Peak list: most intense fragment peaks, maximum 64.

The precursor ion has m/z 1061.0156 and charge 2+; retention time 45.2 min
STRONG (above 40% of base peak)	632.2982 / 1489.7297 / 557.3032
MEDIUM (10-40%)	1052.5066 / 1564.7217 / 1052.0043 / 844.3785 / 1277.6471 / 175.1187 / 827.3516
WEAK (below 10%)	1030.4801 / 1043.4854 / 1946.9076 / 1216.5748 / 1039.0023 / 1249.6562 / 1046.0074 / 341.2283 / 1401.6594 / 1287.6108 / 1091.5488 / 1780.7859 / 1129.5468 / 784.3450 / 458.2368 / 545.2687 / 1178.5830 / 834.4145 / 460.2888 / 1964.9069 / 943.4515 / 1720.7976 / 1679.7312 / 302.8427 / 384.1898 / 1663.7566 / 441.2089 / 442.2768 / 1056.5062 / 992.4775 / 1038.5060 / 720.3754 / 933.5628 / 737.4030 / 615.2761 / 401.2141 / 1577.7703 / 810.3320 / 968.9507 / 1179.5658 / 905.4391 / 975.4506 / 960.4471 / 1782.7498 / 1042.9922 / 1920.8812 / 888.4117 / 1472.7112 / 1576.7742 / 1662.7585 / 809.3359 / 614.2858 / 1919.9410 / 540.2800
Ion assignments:
175.1187 → y1+
401.2141 → y3+
458.2368 → y4+
545.2687 → y5+
632.2982 → y6+
844.3785 → y8+
943.4515 → y9+
1030.4801 → y10+
1129.5468 → y11+
1216.5748 → y12+
1287.6108 → y13+
1401.6594 → y14+
1564.7217 → y15+
1679.7312 → y16+
1780.7859 → y17+
968.9507 → y18++
341.2283 → b3+
442.2768 → b4+
557.3032 → b5+
720.3754 → b6+
834.4145 → b7+
905.4391 → b8+
992.4775 → b9+
1091.5488 → b10+
1178.5830 → b11+
1277.6471 → b12+
1489.7297 → b14+
1576.7742 → b15+
1720.7976 → b17+
1946.9076 → b19+
384.1898 → y3-NH3+
441.2089 → y4-NH3+
614.2858 → y6-H2O+
615.2761 → y6-NH3+
827.3516 → y8-NH3+
960.4471 → y18-NH3++
540.2800 → b5-NH3+
888.4117 → b8-NH3+
975.4506 → b9-NH3+
1472.7112 → b14-NH3+
1249.6562 → a12+
1052.0043 → precursor-H2O++
1052.5066 → precursor-NH3++
1577.7703 → b15+ iso1
Interpretation: ALRTDYNASVSVPDSSGPER (99%)
Mods: none | Molecular formula: C88H141N27O34 | Monoisotopic mass: 2120.0134 Da | Intensity explained: 89% | Bond coverage: 16 of 19 | Organism: Mus musculus

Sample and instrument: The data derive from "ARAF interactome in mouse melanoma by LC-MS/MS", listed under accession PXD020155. The biological source of the sample is Mus musculus. Experimental condition: strain: NRAS-mutated mouse melanoma cells; material: cultured melanoma cells; medium: HAM F-12 with 10% fetal bovine serum; extract: anti-ARAF immunoprecipitation, on-bead tryptic digest. Enzymatic digestion was performed using trypsin. Acquired on Q Exactive HF-X with HCD.